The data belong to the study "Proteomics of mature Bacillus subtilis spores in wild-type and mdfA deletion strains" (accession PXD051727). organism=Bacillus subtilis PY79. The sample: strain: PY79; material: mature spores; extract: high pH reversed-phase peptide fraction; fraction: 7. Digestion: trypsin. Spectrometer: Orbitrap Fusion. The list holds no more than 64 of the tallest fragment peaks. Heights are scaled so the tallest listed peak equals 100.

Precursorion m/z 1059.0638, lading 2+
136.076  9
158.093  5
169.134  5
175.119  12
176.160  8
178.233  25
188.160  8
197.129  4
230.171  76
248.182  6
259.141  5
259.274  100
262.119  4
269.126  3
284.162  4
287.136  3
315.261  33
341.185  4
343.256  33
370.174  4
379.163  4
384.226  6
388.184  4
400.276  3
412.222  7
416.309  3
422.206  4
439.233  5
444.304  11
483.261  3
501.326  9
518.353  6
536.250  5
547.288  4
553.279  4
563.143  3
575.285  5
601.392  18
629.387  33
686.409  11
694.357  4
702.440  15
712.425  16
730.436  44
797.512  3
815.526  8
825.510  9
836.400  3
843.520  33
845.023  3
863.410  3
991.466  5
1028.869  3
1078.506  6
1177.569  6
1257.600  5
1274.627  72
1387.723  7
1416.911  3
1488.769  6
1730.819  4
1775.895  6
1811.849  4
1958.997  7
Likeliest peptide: (+229.16)-ITGQTIPVSGAYFNYTR (prob. 99%)
Molecular formula: C94[13C]4H150N23[15N]O28
Calculated mass: 2116.1156 Da
Error: -1.2 ppm
Intensity explained: 71%
Backbone bonds with an ion: 13 of 16
Protein: Putative aldehyde dehydrogenase DhaS (dhaS, O34660)
Species: Bacillus subtilis
Order not shown by the fragments: G10-A11, Y12-F13, Y15-T16
Ion assignments:
136.076  9 "imm. Y"
158.093  5 "y1-NH3"
169.134  5 "int(PV-CO)"
175.119  12 "y1"
176.160  8 "?"
178.233  25 "?"
188.160  8 "?"
197.129  4 "int(PV)"
230.171  76 "tag ion"
248.182  6 "?"
259.141  5 "y2-NH3"
259.274  100 "?"
262.119  4 "int(FN)"
269.126  3 "int(TGQ-H2O)"
284.162  4 "int(PVS)"
287.136  3 "int(TGQ)"
315.261  33 "a1"
341.185  4 "int(PVSG)"
343.256  33 "b1"
370.174  4 "?"
379.163  4 "int(NYT)"
384.226  6 "?"
388.184  4 "int(TGQT)"
400.276  3 "?"
412.222  7 "int(PVSGA)"
416.309  3 "a2"
422.206  4 "y3-NH3"
439.233  5 "y3"
444.304  11 "b2"
483.261  3 "?"
501.326  9 "b3"
518.353  6 "?"
536.250  5 "y4-NH3"
547.288  4 "?"
553.279  4 "y4"
563.143  3 "?"
575.285  5 "int(PVSGAY)"
601.392  18 "a4"
629.387  33 "b4"
686.409  11 "?"
694.357  4 "y12^2"
702.440  15 "a5"
712.425  16 "b5-H2O"
730.436  44 "b5"
797.512  3 "?"
815.526  8 "a6"
825.510  9 "b6-H2O"
836.400  3 "?"
843.520  33 "b6"
845.023  3 "?"
863.410  3 "y6"
991.466  5 "y8"
1028.869  3 "?"
1078.506  6 "y9"
1177.569  6 "y10"
1257.600  5 "y11-NH3"
1274.627  72 "y11"
1387.723  7 "y12"
1416.911  3 "?"
1488.769  6 "y13"
1730.819  4 "?"
1775.895  6 "?"
1811.849  4 "?"
1958.997  7 "?"